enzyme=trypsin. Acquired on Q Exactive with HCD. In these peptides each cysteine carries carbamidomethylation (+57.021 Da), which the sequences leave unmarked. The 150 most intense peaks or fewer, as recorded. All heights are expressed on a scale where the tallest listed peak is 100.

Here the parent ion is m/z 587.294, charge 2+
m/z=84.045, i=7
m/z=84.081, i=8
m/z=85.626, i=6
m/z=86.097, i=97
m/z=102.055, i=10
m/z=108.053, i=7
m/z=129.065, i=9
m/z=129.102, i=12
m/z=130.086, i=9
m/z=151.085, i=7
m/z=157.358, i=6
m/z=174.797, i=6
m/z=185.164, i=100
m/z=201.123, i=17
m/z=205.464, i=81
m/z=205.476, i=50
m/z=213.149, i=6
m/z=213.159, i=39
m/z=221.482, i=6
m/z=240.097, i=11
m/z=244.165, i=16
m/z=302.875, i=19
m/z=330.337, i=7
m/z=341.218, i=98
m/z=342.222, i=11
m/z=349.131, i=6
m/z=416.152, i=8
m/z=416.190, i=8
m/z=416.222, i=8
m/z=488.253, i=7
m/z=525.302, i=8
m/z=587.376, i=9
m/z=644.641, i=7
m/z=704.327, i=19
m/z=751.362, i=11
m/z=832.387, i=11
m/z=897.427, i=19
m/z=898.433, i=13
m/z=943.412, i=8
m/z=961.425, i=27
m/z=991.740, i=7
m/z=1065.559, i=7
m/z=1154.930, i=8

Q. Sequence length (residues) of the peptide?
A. The peptide has 10 residues.

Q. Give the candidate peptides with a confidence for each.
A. IVEQDTM[Oxidation]PPK
Confidence in the match: high

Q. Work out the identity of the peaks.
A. {"84.045": "immonium E-H2O", "84.081": "immonium K-NH3", "86.097": "immonium L/I", "102.055": "immonium E", "129.102": "y1-H2O", "130.086": "y1-NH3", "185.164": "a2", "213.159": "b2", "244.165": "y2", "341.218": "y3", "342.222": "y3 13C", "488.253": "y4", "525.302": "y5-CH4SO", "704.327": "y6", "832.387": "y7", "897.427": "y8-CH4SO", "898.433": "y8-CH4SO 13C", "943.412": "y8-H2O", "961.425": "y8"}

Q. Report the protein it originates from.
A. Putative ATP-dependent RNA helicase Pl10 (D1Pas1, P16381), residues 363 to 372; number of other genes with the same peptide: 2.

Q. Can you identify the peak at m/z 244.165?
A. What appears at m/z 244.165 is y2, namely the last 2 residues (PK), charge 1+.

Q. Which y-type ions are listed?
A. y2, y3, y4, y6, y7 and y8.